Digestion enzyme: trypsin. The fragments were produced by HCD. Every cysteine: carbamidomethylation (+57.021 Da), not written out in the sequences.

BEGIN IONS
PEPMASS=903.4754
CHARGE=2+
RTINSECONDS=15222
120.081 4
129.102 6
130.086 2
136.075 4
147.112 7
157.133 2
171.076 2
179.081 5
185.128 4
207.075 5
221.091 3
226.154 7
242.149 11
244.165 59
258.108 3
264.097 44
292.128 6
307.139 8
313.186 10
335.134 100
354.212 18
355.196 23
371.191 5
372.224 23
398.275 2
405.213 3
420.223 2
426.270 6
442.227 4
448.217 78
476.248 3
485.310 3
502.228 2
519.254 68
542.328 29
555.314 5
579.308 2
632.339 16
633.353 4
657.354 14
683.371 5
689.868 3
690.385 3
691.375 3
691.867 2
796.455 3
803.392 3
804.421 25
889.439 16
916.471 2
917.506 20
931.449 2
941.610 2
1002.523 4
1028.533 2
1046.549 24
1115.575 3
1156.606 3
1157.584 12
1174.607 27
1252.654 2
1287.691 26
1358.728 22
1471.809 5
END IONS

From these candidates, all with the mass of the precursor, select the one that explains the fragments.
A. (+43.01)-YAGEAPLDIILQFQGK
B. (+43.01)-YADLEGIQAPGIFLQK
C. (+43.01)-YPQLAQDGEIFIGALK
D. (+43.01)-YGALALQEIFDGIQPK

Answer: D ((+43.01)-YGALALQEIFDGIQPK).

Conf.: very high
Peak annotations: y1 +K = 147.112 | y2 +P = 244.165 | y3 +Q = 372.224 | y4 +I = 485.310 | y5 +G = 542.328 | y6 +D = 657.354 | y7 +F = 804.421 | y8 +I = 917.506 | y9 +E = 1046.549 | y10 +Q = 1174.607 | y11 +L = 1287.691 | y12 +A = 1358.728 | y13 +L = 1471.809 | b1 +(+43.01)-Y = 207.075 | b2 +G = 264.097 | b3 +A = 335.134 | b4 +L = 448.217 | b5 +A = 519.254 | b6 +L = 632.339 | b8 +QE = 889.439 | b9 +I = 1002.523 | y1-H2O = 129.102 | y1-NH3 = 130.086 | y2-H2O = 226.154 | y3-H2O = 354.212 | y3-NH3 = 355.196 | y9-H2O = 1028.533 | y10-H2O = 1156.606 | y10-NH3 = 1157.584 | a1 = 179.081 | a3 = 307.139 | a4 = 420.223 | internal AL-CO = 157.133 | internal AL = 185.128 | internal LQ = 242.149 | internal QE = 258.108 | internal ALQ = 313.186 | internal LQE = 371.191 | internal LALQ = 426.270 | internal ALQE = 442.227 | imm F = 120.081 | imm Y = 136.075